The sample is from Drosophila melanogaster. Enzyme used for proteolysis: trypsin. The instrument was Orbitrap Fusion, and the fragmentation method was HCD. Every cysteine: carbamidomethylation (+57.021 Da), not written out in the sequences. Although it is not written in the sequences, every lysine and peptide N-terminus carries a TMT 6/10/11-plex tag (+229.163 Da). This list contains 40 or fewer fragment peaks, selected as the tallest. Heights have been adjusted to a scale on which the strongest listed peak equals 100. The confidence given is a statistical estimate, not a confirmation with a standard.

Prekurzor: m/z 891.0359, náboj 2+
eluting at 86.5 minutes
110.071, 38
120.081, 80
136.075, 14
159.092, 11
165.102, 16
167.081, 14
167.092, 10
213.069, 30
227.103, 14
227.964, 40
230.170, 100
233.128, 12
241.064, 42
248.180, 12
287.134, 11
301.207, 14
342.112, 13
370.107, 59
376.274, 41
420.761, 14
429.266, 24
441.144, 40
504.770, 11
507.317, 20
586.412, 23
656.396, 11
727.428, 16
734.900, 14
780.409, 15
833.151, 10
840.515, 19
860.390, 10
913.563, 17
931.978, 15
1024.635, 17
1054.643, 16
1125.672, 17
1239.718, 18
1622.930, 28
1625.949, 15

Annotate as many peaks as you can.
1054.643	y9
1125.672	y10 +A
1239.718	y11 +N
301.207	b1 +A
429.266	b2 +Q
656.396	b4 +LN
727.428	b5 +A
840.515	b6 +L
1024.635	b8 +LA
120.081	imm(F)
230.170	tag ion

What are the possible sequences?
AQLNALLAQPIFPR - confident

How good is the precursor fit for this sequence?
Against the calculated m/z of 891.0354, the error is +0.6 ppm.

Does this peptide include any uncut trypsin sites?
No missed cleavages.

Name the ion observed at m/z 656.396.
mz=656.396; ion=b4; description=the first 4 residues (AQLN), charge 1+

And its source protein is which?
ATP-dependent RNA helicase (cg9143, Q6NQY9), residues 753 to 766.